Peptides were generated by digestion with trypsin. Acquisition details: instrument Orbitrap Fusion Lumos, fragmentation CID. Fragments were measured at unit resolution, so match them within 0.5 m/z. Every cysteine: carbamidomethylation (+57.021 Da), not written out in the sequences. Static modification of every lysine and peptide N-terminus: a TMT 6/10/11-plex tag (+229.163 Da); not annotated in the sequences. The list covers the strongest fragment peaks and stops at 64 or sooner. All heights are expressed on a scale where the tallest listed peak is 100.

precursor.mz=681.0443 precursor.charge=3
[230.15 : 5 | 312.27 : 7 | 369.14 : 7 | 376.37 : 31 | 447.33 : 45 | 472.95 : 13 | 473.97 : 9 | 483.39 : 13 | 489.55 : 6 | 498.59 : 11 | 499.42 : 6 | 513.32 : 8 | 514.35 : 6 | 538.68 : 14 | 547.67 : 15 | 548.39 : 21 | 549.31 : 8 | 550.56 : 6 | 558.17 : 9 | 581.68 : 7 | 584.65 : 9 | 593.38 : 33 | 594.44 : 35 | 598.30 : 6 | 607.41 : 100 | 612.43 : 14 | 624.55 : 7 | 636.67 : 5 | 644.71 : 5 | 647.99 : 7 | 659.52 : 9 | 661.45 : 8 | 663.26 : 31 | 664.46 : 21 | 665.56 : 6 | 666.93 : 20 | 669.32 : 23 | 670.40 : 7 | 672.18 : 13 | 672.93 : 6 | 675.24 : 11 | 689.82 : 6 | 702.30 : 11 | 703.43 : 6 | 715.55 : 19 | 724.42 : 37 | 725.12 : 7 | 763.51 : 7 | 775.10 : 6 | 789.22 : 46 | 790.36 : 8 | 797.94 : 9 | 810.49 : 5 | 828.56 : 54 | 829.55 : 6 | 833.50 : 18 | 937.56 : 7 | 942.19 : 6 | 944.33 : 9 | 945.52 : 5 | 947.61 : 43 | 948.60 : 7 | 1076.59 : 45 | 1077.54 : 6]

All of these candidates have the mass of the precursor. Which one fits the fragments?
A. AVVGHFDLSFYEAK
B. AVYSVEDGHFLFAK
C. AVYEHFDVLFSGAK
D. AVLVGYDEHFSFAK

Answer D: AVLVGYDEHFSFAK. In terms of matched b and y ions, the counts are 6 for A, 6 for B, 6 for C and 16 for D.

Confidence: near certain
Identified fragments: 376.37 is y1 | 447.33 is y2 | 483.39 is y6++ | 513.32 is b3 | 538.68 is b8++ or y7-H2O++ | 594.44 is y3 | 607.41 is b9++ | 612.43 is b4 | 672.18 is b10-H2O++ | 675.24 is prec-H2O+++ | 715.55 is y10++ or b11-H2O++ | 724.42 is b11++ | 789.22 is b12-H2O++ | 797.94 is b12++ | 810.49 is y5-H2O | 828.56 is y5 | 829.55 is y5 isotope | 833.50 is b13++ | 947.61 is b7 | 1076.59 is b8 | 1077.54 is b8 isotope